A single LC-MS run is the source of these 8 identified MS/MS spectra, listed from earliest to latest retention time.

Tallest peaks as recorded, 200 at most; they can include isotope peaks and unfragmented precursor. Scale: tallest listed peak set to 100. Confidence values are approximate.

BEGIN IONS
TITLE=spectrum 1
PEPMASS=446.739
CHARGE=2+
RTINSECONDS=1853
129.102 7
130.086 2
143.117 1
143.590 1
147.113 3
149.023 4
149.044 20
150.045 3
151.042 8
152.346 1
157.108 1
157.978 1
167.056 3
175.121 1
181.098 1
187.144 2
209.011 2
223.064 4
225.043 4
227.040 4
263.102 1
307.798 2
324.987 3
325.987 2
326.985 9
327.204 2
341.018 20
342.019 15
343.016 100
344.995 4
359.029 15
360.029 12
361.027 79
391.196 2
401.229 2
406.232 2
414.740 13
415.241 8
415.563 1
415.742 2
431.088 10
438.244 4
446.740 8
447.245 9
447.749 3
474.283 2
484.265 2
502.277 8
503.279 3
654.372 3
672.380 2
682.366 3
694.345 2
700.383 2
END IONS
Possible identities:
1) RPFTPM(ox)K	highly likely, 90%
Order not fixed by the main ion series: R1-F3, P5-M6
Assigned peaks: 129.102 (y(1)-H2O) | 130.086 (y(1)-NH3) | 147.113 (y(1)) | 327.204 (y(3)-CH4SO) | 391.196 (y(3)) | 401.229 (b(3)) | 414.740 (prec-CH4SO^2+) | 415.241 (prec-CH4SO^2+ M+1) | 415.742 (prec-CH4SO^2+ M+2) | 446.740 (prec^2+) | 447.245 (prec^2+ M+1) | 447.749 (prec^2+ M+2) | 474.283 (a(4)) | 484.265 (b(4)-H2O) | 502.277 (b(4)) | 503.279 (b(4) M+1) | 682.366 (b(6)-CH4SO)

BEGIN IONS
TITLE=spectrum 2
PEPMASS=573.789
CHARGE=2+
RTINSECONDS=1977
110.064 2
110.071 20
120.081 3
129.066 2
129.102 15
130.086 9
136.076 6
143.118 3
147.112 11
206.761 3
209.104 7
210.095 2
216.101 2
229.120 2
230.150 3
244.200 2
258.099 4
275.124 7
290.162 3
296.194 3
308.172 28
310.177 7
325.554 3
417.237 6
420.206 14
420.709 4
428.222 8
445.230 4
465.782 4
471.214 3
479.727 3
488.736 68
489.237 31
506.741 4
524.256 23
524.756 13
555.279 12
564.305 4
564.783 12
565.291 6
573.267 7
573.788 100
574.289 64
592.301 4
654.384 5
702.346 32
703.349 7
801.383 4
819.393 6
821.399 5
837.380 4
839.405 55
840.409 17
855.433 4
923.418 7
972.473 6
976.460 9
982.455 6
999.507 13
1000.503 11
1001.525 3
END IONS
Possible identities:
1) VAHHFGTSYK	almost certain, 99%
Order not fixed by the main ion series: G6-S8
Assigned peaks: 110.071 (immonium H) | 120.081 (immonium F) | 129.102 (y(1)-H2O) | 130.086 (y(1)-NH3) | 136.076 (immonium Y) | 143.118 (a(2)) | 147.112 (y(1)) | 209.104 (AH internal) | 275.124 (HH internal) | 290.162 (b(3)-H2O) | 308.172 (b(3)) | 310.177 (y(2)) | 417.237 (a(4)) | 420.206 (y(7)^2+) | 420.709 (y(7)^2+ M+1) | 445.230 (b(4)) | 479.727 (y(8)-H2O^2+) | 488.736 (y(8)^2+) | 489.237 (y(8)^2+ M+1) | 524.256 (y(9)^2+) | 524.756 (y(9)^2+ M+1) | 555.279 (y(5)) | 564.305 (a(5)) | 564.783 (prec-H2O^2+) | 573.788 (prec^2+) | 574.289 (prec^2+ M+1) | 592.301 (b(5)) | 702.346 (y(6)) | 703.349 (y(6) M+1) | 819.393 (b(8)-H2O) | 821.399 (y(7)-H2O) | 839.405 (y(7)) | 840.409 (y(7) M+1) | 976.460 (y(8)) | 982.455 (b(9)-H2O)

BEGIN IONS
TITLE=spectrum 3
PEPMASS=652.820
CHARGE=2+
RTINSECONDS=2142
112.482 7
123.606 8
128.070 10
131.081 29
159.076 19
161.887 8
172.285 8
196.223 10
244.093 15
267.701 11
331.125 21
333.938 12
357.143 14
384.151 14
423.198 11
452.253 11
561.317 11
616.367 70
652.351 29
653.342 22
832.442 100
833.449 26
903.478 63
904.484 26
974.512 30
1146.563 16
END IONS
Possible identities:
1) SAGDAASEPATTVK	highly likely, 90%
Order not fixed by the main ion series: S1-A2, G3-D4, S7-E8, P9-K14
Assigned peaks: 131.081 (a(2)) | 159.076 (b(2)) | 244.093 (AGD internal) | 331.125 (b(4)) | 384.151 (b(5)-H2O) | 616.367 (y(6)) | 832.442 (y(8)) | 833.449 (y(8) M+1) | 903.478 (y(9)) | 904.484 (y(9) M+1) | 974.512 (y(10)) | 1146.563 (y(12))

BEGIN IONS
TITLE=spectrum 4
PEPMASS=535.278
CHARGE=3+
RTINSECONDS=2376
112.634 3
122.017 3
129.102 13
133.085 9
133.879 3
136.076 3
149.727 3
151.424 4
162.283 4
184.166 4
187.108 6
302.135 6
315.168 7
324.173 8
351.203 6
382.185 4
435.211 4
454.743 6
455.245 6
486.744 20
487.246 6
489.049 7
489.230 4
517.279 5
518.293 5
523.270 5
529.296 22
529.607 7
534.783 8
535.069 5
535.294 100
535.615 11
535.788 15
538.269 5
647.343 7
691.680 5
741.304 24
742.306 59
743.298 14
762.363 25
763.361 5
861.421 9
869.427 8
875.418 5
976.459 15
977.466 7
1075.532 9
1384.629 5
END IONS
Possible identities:
1) KSDVVVDVDEKNEK	highly likely, 90%
Order not fixed by the main ion series: K1-V5, K11-K14
Assigned peaks: 129.102 (y(1)-H2O) | 302.135 (SDV internal) | 315.168 (y(5)-H2O^2+) | 324.173 (y(5)^2+) | 518.293 (y(4)) | 529.296 (b(5)) | 529.607 (prec-NH3^3+) | 538.269 (y(9)^2+) | 647.343 (y(5)) | 762.363 (y(6)) | 763.361 (y(6) M+1) | 861.421 (y(7)) | 976.459 (y(8)) | 977.466 (y(8) M+1) | 1075.532 (y(9))

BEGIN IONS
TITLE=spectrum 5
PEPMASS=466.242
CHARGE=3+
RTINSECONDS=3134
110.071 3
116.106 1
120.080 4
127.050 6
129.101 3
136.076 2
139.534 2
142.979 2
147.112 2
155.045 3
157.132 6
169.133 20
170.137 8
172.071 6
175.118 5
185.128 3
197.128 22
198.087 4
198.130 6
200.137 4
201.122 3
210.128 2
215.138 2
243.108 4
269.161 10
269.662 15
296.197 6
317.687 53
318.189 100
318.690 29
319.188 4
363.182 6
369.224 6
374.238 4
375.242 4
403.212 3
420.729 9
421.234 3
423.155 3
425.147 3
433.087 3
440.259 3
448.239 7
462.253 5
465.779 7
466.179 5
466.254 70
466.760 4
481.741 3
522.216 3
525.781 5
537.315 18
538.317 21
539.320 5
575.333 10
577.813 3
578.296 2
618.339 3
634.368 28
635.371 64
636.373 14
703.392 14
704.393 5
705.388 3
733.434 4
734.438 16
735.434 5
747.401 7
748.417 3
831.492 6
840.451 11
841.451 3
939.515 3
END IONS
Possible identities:
1) GNASQVHQLVGMR	highly likely, 90%
Order not fixed by the main ion series: G1-N2, S4-Q5, G11-M12
Assigned peaks: 110.071 (immonium H) | 155.045 (b(2)-NH3) | 172.071 (b(2)) | 175.118 (y(1)) | 243.108 (b(3)) | 363.182 (y(3)) | 420.729 (y(7)^2+) | 421.234 (y(7)^2+ M+1) | 462.253 (y(4)) | 525.781 (y(9)-NH3^2+) | 575.333 (y(5)) | 577.813 (y(10)^2+) | 703.392 (y(6)) | 704.393 (y(6) M+1) | 840.451 (y(7)) | 841.451 (y(7) M+1) | 939.515 (y(8))
Likely also present: VPVPPAPPR (2+), giving 197.128 (b(2)) | 296.197 (b(3)) | 369.224 (y(3)) | 440.259 (y(4)) | 537.315 (y(5)) | 634.368 (y(6)) | 733.434 (y(7))

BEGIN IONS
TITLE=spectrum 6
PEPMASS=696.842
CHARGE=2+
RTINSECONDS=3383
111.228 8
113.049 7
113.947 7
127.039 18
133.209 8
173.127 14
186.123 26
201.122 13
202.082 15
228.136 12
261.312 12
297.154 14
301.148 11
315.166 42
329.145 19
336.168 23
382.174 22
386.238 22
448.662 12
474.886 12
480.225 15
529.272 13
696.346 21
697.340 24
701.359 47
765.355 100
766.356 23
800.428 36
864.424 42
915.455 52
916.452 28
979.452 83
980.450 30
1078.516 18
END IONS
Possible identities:
1) LSNVDVGIDM(ox)GTR	almost certain, 99%
Order not fixed by the main ion series: L1-S2, G7-D9, M10-R13
Assigned peaks: 173.127 (a(2)) | 201.122 (b(2)) | 202.082 (SN internal) | 297.154 (b(3)-H2O) | 301.148 (SNV internal) | 315.166 (b(3)) | 329.145 (NVD internal) | 480.225 (y(4)) | 701.359 (y(7)-CH4SO) | 765.355 (y(7)) | 766.356 (y(7) M+1) | 800.428 (y(8)-CH4SO) | 864.424 (y(8)) | 915.455 (y(9)-CH4SO) | 916.452 (y(9)-CH4SO M+1) | 979.452 (y(9)) | 980.450 (y(9) M+1) | 1078.516 (y(10))

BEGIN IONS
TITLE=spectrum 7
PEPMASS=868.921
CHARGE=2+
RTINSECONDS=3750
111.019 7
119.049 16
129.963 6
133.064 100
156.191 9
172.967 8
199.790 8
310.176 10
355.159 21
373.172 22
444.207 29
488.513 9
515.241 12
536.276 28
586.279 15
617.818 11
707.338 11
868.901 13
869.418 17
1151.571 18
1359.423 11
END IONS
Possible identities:
1) (ac)-ATTGAAATTEIGNPEYK	highly likely, 90%
Order not fixed by the main ion series: A1-G4, T8-I11, G12-N13, P14-E15, Y16-K17
Assigned peaks: 310.176 (y(2)) | 355.159 (b(4)-H2O) | 373.172 (b(4)) | 444.207 (b(5)) | 515.241 (b(6)) | 536.276 (y(4)) | 586.279 (b(7)) | 707.338 (y(6)) | 1151.571 (y(10))

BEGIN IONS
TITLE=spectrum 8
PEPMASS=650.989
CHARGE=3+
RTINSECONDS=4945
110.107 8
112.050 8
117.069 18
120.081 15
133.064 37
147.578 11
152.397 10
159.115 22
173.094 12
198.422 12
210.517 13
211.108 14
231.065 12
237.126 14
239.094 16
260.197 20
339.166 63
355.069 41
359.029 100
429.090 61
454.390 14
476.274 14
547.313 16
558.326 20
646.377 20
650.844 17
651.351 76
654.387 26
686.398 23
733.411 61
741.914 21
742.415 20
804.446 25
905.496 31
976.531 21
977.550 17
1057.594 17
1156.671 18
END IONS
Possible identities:
1) SSINTDEEVATASVASEIK	highly likely, 90%
Order not fixed by the main ion series: S1-V9, S16-E17, I18-K19
Assigned peaks: 260.197 (y(2)) | 476.274 (y(4)) | 547.313 (y(5)) | 646.377 (y(6)) | 733.411 (y(7)) | 804.446 (y(8)) | 905.496 (y(9)) | 976.531 (y(10)) | 1057.594 (y(11)-H2O)

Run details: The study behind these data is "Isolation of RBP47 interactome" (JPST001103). Organism: Arabidopsis thaliana. Leaf extracts immunoprecipitated with anti-GFP magnetic beads (µMACS), on-bead trypsin digestion, stage-tip desalting; nanoLC C18 (Waters BEH, 25 cm) on Orbitrap Eclipse, DDA HCD, label-free iBAQ quantification in MaxQuant. Sample details: material: leaf; extract: anti-GFP immunoprecipitate, on-bead tryptic digest. Protein cleavage by trypsin.